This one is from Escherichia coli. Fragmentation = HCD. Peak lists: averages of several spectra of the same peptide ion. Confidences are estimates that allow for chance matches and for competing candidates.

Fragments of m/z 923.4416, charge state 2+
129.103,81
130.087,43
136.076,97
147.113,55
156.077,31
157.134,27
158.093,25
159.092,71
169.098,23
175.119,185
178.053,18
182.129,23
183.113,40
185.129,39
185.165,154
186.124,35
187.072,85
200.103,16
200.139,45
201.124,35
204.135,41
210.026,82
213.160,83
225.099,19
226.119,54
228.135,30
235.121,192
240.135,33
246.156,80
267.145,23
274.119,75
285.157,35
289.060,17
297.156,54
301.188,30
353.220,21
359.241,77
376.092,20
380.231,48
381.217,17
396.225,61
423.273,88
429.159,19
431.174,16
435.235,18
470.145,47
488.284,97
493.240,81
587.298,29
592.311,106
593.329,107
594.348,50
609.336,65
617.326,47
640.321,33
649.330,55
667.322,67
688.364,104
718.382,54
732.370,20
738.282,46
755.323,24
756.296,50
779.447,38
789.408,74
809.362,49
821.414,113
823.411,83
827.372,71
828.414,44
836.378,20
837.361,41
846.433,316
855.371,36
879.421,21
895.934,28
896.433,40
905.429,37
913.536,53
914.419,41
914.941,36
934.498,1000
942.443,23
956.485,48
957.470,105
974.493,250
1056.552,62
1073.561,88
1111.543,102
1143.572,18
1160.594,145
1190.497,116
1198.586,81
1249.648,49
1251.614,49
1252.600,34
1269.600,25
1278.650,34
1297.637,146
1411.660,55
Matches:
1. QVGLC[Trioxidation]HSVQGTAEELAR	0.99
PTMs: trioxidation on C5; Chemical formula: C74H124N24O29S; Theoretical neutral mass: 1844.8687 Da; Matched intensity: 29%; From protein: Alpha-galactosidase (melA, P06720); Protein positions: 169-185; Protein's organism: Escherichia coli
Peak assignments:
- y1-NH3, 158.093
- y1, 175.119
- a2, 200.139
- b2, 228.135
- y2, 246.156
- b3-H2O, 267.145
- b3, 285.157
- y3, 359.241
- C[Trioxidation]HS internal, 376.092
- b4-H2O, 380.231
- b4-NH3, 381.217
- TAEE internal, 431.174
- y4, 488.284
- y5, 617.326
- y12-H2O(2+), 640.321
- y12(2+), 649.330
- y6, 688.364
- b7-NH3, 756.296
- y7, 789.408
- y8, 846.433
- b8-NH3, 855.371
- y9-H2O, 956.485
- y9-NH3, 957.470
- y9, 974.493
- y10, 1073.561
- y11-NH3, 1143.572
- y11, 1160.594